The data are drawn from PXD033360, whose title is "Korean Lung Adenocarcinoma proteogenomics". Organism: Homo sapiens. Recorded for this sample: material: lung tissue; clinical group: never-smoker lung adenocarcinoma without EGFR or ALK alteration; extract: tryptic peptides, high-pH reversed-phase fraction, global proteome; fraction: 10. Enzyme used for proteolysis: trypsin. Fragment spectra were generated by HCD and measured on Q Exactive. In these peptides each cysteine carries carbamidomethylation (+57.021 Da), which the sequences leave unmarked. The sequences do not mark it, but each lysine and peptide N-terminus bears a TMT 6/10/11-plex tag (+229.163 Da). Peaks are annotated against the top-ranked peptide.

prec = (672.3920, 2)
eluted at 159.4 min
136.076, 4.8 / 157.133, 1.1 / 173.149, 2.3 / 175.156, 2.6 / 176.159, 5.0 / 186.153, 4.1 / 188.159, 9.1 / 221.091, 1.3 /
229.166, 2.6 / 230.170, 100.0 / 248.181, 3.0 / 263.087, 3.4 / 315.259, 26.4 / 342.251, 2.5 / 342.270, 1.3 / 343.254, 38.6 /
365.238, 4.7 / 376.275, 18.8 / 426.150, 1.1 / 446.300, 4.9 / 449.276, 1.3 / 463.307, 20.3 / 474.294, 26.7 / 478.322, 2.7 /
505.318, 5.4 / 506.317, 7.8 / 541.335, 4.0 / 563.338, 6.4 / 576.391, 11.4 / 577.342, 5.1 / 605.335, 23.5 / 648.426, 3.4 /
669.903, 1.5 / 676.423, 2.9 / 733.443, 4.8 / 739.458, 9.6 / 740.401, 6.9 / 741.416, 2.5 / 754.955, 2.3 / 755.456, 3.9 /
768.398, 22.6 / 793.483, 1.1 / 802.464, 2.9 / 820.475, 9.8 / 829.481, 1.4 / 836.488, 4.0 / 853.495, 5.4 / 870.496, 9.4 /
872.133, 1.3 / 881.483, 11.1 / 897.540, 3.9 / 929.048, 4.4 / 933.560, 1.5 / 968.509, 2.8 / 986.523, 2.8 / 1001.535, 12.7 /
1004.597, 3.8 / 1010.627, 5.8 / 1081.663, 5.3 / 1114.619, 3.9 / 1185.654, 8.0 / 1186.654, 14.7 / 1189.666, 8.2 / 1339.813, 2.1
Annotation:
376.275	y1
463.307	y2
576.391	y3
739.458	y4
870.496	y5
1001.535	y6
343.254	b1
474.294	b2
605.335	b3
768.398	b4
881.483	b5
968.509	b6
315.259	a1
446.300	a2
577.342	a3
740.401	a4
263.087	internal MM
426.150	internal MMY
136.076	imm(Y)
230.170	intact tag
Candidates:
* LMMYISK	0.99
Molecular formula: C56[13C]8H108N10[15N]2O14S2 | Monoisotopic mass: 1342.7758 Da | Error: -4.8 ppm | Share of listed intensity explained: 67% | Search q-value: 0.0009 | Source protein: Elongation factor 2 (EEF2, P13639) | Location: 394-400 | Protein's organism: Homo sapiens | Measured neutral mass: 1342.769 Da | Residues the ladder does not order: none